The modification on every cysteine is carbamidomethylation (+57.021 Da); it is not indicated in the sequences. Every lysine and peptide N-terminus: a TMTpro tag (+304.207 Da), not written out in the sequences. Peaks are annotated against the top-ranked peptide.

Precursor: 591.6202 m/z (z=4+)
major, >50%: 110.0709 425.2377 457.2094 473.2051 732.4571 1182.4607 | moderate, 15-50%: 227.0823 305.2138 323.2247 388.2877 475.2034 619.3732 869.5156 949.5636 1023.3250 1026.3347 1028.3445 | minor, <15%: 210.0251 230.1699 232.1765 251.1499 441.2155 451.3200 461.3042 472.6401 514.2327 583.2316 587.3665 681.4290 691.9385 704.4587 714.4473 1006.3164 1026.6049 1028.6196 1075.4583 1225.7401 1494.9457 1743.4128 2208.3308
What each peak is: 110.0709 imm. H, 305.2138 whole tag, 451.3200 y1, 461.3042 b2, 587.3665 prec-NH3^4, 619.3732 b4, 704.4587 a5, 714.4473 b5-H2O, 732.4571 b5, 869.5156 b6, 949.5636 y6, 1494.9457 y8
First choice: GVGTLHLKPTATQK, 90%
Modifications: only the fixed ones
Explained intensity: 31%
Cleavages seen: 6 of 13
Precursor neutral mass: 2362.452 Da
Order not fixed by the main ion series: G1-V2, G3-T4, L7-K8, P9-Q13

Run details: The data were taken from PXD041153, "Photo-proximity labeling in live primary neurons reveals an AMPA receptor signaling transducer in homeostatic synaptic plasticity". Species sampled: Rattus norvegicus. Sample conditions: material: primary neurons. Digestion was done with trypsin. MS/MS acquired on Orbitrap Exploris 480. The peak lists were processed by MaxQuant, which moves fragments of known charge to their 1+ m/z.